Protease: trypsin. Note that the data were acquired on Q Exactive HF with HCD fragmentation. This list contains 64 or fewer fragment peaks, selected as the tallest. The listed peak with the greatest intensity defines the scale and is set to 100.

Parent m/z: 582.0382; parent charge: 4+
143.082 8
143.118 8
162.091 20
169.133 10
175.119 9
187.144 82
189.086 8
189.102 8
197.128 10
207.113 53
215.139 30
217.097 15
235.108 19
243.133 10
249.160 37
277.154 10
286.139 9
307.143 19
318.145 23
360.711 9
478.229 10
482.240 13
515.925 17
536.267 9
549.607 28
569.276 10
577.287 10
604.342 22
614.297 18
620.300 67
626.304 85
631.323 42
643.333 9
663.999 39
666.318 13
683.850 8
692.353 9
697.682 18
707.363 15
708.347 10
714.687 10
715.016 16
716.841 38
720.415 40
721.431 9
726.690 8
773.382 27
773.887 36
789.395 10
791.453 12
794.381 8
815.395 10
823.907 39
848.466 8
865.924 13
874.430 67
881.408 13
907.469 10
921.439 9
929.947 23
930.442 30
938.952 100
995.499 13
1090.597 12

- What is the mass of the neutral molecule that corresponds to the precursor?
  The calculation (m/z − 1.00728) × 4 returns 2324.124 Da.

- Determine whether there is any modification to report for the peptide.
  The answer is yes: carbamidomethylation on H10.

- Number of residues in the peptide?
  Its length is 20 residues.

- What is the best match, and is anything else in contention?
  FSTIETTLTH[+57.0215]SSPMSYGRPR
ID confidence: very likely

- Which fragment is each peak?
  175.119: y1
482.240: y8²⁺
569.276: y10²⁺
666.318: y11²⁺
716.841: y12²⁺
478.229: y12³⁺
773.382: y13²⁺
515.925: y13³⁺
823.907: y14²⁺
549.607: y14³⁺
874.430: y15²⁺
938.952: y16²⁺
626.304: y16³⁺
995.499: y17²⁺
663.999: y17³⁺
697.682: y18³⁺
726.690: y19³⁺
235.108: b2
815.395: y14-NH3²⁺
865.924: y15-NH3²⁺
929.947: y16-H2O²⁺
930.442: y16-NH3²⁺
217.097: b2-H2O
318.145: b3-H2O
207.113: a2
187.144: internal TI-CO
189.086: internal ST
197.128: internal TI-H2O
215.139: internal TI
243.133: internal IE
773.887: y13²⁺ isotope

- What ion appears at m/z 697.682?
  m/z 697.682 is identified as y18³⁺, representing the last 18 residues (TIETTLTHSSPMSYGRPR), charge 3+.

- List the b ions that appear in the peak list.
  b2.

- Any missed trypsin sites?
  No.